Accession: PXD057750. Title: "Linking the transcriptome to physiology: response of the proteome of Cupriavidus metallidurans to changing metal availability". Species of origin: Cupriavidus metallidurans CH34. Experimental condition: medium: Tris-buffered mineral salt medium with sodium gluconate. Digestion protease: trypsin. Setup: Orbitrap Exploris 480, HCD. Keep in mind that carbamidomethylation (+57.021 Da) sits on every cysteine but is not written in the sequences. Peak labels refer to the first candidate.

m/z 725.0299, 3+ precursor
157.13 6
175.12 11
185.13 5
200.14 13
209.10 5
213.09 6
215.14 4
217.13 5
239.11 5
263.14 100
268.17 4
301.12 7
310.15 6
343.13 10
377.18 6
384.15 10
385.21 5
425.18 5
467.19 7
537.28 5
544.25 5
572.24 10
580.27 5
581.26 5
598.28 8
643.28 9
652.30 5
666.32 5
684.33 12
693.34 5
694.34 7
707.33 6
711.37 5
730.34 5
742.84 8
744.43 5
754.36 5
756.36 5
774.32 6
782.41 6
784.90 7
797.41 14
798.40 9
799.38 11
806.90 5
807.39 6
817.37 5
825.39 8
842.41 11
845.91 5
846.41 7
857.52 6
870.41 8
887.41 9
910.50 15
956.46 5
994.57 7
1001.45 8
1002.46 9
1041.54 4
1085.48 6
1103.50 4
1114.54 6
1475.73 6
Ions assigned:
b2: 200.14
y2: 263.14
THA internal: 310.15
y3: 377.18
PDGN internal: 384.15
DTHA internal: 425.18
PDGNTL internal: 598.28
b7-18: 666.32
b7: 684.33
b8: 797.41
b15(2+): 806.90
b16(2+): 842.41
b9: 910.50
b10: 1041.54
y10-18: 1114.54
b14: 1475.73
Proposed peptide: AKPDGNTLLMAFDTHAINPF (0.99)
PTMs: none | Monoisotopic mass: 2172.0674 Da | Mass error: +0.2 ppm | Matched intensity: 43% | Backbone bonds with an ion: 10 of 19 | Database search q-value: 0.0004 | Taxon: Cupriavidus metallidurans | Order not fixed by the main ion series: A1-K2, P3-T7, A11-T14, P19-F20